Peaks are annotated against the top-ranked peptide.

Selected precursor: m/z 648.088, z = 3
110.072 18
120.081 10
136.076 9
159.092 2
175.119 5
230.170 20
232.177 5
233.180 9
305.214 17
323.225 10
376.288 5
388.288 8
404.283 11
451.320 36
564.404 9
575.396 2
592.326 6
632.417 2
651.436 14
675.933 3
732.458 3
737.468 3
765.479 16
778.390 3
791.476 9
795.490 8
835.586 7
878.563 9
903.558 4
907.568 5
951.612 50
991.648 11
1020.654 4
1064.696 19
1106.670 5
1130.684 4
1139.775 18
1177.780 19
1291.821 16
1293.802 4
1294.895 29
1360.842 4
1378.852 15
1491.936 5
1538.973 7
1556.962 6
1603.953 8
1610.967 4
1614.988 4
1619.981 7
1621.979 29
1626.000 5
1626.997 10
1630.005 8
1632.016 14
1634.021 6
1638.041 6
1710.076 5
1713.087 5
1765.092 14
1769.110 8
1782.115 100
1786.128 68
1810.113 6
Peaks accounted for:
451.320,y1
564.404,y2
651.436,y3
765.479,y4
878.563,y5
991.648,y6
1106.670,y7
1538.973,y8
404.283,b1
951.612,b3
1064.696,b4
1177.780,b5
1291.821,b6
1378.852,b7
1491.936,b8
1360.842,b7-18
737.468,b8-18^2
376.288,a1
305.214,cleaved tag
Peptide matches:
1) [+304.2071]-VK[+304.2071]DLLNSLK[+304.2071] - confident
Modified residues: a TMTpro tag on the N-terminus, a TMTpro tag on K2 and a TMTpro tag on K9
Chemical formula: C70[13C]21H159N15[15N]6O23
Calculated mass: 1941.2444 Da
Protein match: Poly(A) RNA polymerase, mitochondrial isoform X1 (MTPAP, A0A9F5IPL3)
Position in protein: 563-571
Measured neutral mass: 1941.242 Da
Residues the ladder does not order: none

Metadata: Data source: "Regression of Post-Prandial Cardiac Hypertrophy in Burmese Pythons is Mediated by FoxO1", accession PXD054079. Species sampled: Python bivittatus. The sample: material: heart ventricle tissue; mixed: pooled feeding timepoints (TMT multiplex). Peptides were generated by digestion with trypsin. The data come from Q Exactive HF-X. Note that fragments of known charge are reported as if singly charged.